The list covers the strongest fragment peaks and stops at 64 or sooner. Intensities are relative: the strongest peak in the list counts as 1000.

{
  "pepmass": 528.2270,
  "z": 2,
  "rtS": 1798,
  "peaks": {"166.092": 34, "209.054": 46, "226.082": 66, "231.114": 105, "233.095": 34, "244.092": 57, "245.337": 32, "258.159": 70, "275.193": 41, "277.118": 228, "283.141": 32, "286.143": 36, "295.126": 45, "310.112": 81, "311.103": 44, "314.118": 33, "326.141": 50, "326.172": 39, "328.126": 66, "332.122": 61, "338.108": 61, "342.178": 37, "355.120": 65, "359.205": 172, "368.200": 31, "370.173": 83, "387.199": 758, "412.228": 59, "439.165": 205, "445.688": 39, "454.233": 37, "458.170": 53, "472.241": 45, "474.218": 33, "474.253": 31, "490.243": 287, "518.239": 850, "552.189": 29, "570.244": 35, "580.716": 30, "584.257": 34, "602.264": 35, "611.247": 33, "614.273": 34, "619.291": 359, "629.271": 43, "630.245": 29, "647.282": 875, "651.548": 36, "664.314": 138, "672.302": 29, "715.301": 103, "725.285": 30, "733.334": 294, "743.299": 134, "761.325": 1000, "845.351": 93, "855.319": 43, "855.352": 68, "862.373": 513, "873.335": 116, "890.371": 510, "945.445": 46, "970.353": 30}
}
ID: RTEMENEF (secure, 99%)
Elemental formula: C43H66N12O17S; Theoretical neutral mass: 1054.4390 Da; Precursor mass error: +0.5 ppm; Share of listed intensity explained: 73%; Bond coverage: 6 of 7; Protein match: Keratin, type II cytoskeletal 8 (Krt8, P11679); Position in protein: 192-199; Taxon: Mus musculus; Precursor neutral mass: 1054.439 Da; Specificity: one end was not made by the enzyme; Order taken from the database: R1-T2
Peak identities:
- y2, 295.126
- b2, 258.159
- b3, 387.199
- b4, 518.239
- b5, 647.282
- b6, 761.325
- b7, 890.371
- b7++, 445.688
- y2-H2O, 277.118
- b3-NH3, 370.173
- b5-H2O, 629.271
- b7-NH3, 873.335
- a3, 359.205
- a4, 490.243
- a5, 619.291
- a6, 733.334
- a7, 862.373
- internal EN-H2O, 226.082
- internal EN, 244.092

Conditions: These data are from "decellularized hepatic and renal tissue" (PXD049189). Taxon: Mus musculus. The sample was digested using trypsin. The experiment used impact II as its mass spectrometer.